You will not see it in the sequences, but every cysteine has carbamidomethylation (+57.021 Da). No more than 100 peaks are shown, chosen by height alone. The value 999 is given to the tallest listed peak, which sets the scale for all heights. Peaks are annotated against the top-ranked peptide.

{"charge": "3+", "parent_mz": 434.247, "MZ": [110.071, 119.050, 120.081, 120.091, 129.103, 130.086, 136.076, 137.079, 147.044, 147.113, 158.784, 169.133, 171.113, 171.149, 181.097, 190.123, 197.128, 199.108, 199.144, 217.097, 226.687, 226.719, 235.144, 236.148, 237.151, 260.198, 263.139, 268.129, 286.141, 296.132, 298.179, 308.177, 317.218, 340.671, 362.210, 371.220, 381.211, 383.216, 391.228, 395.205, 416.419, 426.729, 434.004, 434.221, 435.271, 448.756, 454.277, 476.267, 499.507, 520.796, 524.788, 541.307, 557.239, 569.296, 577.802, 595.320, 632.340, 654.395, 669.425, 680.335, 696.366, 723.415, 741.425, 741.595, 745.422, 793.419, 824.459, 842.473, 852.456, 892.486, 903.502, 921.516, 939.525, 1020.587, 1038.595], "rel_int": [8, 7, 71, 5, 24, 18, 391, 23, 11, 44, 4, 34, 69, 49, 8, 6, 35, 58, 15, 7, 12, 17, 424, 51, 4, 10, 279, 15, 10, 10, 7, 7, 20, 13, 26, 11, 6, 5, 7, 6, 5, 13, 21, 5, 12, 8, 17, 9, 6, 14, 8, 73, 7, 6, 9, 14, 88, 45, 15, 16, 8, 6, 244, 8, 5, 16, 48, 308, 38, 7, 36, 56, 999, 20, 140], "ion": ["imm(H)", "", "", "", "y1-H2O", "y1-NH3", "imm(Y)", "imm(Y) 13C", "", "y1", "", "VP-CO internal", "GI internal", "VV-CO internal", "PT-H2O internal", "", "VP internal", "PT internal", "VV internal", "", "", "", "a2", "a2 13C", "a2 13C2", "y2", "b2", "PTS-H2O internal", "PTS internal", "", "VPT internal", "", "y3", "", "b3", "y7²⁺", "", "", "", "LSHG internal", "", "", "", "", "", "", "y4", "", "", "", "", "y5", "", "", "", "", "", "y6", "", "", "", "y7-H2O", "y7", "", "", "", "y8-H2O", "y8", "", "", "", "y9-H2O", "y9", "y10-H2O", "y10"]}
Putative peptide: YVVPTSLSHGIK
Estimated probability: 0.99
Modifications: none; Molecular formula: C60H97N15O17; Theoretical neutral mass: 1299.7187 Da; Cleavages seen: 10 of 11; Source protein: Ubiquitin carboxyl-terminal hydrolase 20 (USP20, Q9Y2K6); Location: 207-218; Specificity: one end was not made by the enzyme

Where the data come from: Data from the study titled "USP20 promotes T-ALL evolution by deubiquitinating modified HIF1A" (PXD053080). The material is from Homo sapiens. Sample conditions: material: cell lysate immunoprecipitate; genotype: USP20-Flag overexpression; treatment: anti-Flag (USP20-Flag) pull-down. enzyme=trypsin. Instrument = Orbitrap Exploris 480. Fragment peaks have been charge-reduced to 1+ wherever their charge could be determined.